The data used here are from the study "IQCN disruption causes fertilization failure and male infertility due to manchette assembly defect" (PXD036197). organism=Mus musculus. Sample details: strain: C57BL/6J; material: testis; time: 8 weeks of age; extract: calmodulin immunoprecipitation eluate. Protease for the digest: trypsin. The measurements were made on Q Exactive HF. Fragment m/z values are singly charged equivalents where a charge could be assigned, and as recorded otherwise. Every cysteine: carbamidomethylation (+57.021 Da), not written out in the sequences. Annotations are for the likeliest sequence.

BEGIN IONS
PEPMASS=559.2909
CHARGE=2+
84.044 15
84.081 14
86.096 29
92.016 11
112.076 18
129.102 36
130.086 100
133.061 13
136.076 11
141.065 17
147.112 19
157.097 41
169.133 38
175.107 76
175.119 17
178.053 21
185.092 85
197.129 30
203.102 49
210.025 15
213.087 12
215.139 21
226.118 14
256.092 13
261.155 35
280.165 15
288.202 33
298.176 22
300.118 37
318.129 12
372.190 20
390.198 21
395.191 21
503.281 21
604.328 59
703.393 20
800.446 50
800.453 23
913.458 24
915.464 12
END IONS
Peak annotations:
ion	m/z
y1-NH3	130.086
b2-H2O	185.092
a2	175.107
y5	604.328
b2	203.102
internal PV-CO	169.133
b3-H2O	300.118
y1-H2O	129.102
y2	261.155
internal PV	197.129
immonium L/I	86.096
y7	800.453
internal PVT	298.176
internal TI	215.139
y3	390.198
y4	503.281
y3-H2O	372.190
y6	703.393
y1	147.112
internal PVT-H2O	280.165
immonium E-H2O	84.044
immonium K-NH3	84.081
internal DP	213.087
y8	915.464
b3	318.129
Suggested sequence: TTDPVTIENK
ID confidence: 0.99
Modified residues: none
Calculated mass: 1116.5663 Da
Bonds covered: 8 of 9
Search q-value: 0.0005
Organism: Mus musculus
Precursor neutral mass: 1116.567 Da
Residues whose order the peaks leave open: none